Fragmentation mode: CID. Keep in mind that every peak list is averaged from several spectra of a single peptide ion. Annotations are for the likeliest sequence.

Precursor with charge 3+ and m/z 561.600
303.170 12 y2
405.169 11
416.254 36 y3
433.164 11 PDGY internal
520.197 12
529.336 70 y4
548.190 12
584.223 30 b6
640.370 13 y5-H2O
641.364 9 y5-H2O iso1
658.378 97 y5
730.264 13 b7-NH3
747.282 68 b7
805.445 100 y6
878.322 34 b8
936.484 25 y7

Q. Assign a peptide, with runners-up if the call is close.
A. {"AQDPDGYMFELIQR": "confident"}

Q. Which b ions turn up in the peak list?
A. b6, b7 and b8.